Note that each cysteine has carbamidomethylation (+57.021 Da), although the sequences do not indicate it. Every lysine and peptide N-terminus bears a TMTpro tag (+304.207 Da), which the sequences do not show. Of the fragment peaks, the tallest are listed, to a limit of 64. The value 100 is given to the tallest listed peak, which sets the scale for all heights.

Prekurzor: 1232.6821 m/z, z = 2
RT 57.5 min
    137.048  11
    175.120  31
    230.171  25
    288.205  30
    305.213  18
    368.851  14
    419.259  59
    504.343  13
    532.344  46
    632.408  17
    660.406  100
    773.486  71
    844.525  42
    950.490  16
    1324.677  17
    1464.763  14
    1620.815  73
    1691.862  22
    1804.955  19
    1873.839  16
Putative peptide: NLQLAPAQGAVFAGFSGGIWR (strong, 90%)
Modified residues: only the fixed ones; Molecular formula: C108[13C]7H175N29[15N]2O29; Theoretical neutral mass: 2463.3348 Da; Precursor mass error: +6.0 ppm; Share of listed intensity explained: 83%; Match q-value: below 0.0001; From protein: Semaphorin-4A (Sema4a, Q62178); Location: 471-491; Protein's organism: Mus musculus; Order taken from the database: P6-Q8, G9-F12, A13-W20
Peak assignments: y1 175.120 | y9 950.490 | y13 1324.677 | y16 1620.815 | y17 1691.862 | y18 1804.955 | b1 419.259 | b2 532.344 | b3 660.406 | b4 773.486 | b5 844.525 | a2 504.343 | a3 632.408 | whole tag 305.213

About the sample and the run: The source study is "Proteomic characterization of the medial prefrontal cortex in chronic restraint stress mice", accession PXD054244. This one is from Mus musculus. Experimental condition: material: medial prefrontal cortex. Proteolysis was carried out with trypsin. MS instrument: Orbitrap Fusion Lumos.